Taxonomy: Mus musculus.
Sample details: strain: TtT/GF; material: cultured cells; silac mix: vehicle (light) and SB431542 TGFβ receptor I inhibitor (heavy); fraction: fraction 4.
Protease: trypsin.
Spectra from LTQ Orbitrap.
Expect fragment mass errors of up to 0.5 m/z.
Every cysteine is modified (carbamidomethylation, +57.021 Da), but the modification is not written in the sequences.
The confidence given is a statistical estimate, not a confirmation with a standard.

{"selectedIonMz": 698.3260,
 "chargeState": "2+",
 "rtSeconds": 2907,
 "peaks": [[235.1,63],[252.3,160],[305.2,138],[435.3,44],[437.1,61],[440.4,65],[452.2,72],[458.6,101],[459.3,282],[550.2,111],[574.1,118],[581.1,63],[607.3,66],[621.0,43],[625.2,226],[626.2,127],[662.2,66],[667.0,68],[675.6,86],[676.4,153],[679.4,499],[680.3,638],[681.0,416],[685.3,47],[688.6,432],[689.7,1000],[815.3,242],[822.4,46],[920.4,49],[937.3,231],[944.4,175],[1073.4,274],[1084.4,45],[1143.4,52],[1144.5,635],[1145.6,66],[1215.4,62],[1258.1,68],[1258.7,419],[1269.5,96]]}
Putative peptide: HNAEELQDFMR(+6) (prob. 99%)
Matched intensity: 58%
Cleavages seen: 9 of 10
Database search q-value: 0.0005
From protein: RNA polymerase II-associated protein 3 (Rpap3, Q9D706)
Position in protein: 16-26
Taxon: Mus musculus
Precursor neutral mass: 1394.637 Da
Labelled peaks: y3 = 459.3 | y4 = 574.1 | y6 = 815.3 | y7 = 944.4 | y8 = 1073.4 | y9 = 1144.5 | y10 = 1258.7 | b2 = 252.3 | b4 = 452.2 | b5 = 581.1 | b7 = 822.4 | b8 = 937.3 | b9 = 1084.4 | b10 = 1215.4 | y5-NH3 = 685.3 | b2-NH3 = 235.1 | b3-H2O = 305.2 | b4-NH3 = 435.3 | b6-H2O = 676.4 | b8-NH3 = 920.4 | p-H2O 2+ = 689.7 | y9 isotope = 1145.6